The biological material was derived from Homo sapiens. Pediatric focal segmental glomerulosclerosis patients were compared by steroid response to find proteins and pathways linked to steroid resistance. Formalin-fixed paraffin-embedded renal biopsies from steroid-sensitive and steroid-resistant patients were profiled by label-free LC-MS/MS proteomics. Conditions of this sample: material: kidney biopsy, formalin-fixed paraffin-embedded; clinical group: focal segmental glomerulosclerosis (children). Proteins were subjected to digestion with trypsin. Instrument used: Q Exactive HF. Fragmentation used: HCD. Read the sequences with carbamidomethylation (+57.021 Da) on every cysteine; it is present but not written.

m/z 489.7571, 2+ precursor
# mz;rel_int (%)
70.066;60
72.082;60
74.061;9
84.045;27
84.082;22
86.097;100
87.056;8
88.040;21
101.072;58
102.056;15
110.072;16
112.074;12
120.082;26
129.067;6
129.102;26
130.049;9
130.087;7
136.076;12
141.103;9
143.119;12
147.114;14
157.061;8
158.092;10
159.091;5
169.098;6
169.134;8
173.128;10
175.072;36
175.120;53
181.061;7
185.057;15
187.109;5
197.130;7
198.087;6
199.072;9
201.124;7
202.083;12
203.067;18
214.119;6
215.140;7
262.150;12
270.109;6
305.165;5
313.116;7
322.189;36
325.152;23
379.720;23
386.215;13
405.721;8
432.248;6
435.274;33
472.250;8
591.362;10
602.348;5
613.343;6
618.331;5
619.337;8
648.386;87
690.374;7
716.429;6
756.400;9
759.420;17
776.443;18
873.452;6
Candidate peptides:
#1 DSQGK(fo)LFR (fairly confident, 90%)
Modifications: formylation on K5; Chemical formula: C42H67N13O14; Error: +6.7 ppm; Bonds covered: 7 of 7; Source protein: Fructose-bisphosphate aldolase B (ALDOB, P05062); Protein positions: 88-95; Observed mass: 977.500 Da
Identified fragments: 175.120: y1+ +R, 322.189: y2+ +F, 435.274: y3+ +L, 591.362: y4+ +K(fo), 648.386: y5+ +G, 776.443: y6+ +Q, 432.248: y7++ +S, 203.067: b2+ +DS, 158.092: y1-NH3+, 305.165: y2-NH3+, 759.420: y6-NH3+, 185.057: b2-H2O+, 313.116: b3-H2O+, 88.040: a1+, 175.072: a2+, 214.119: int(GK(fo)), 84.045: Q-NH3 immonium, 86.097: L/I immonium, 101.072: Q immonium, 120.082: F immonium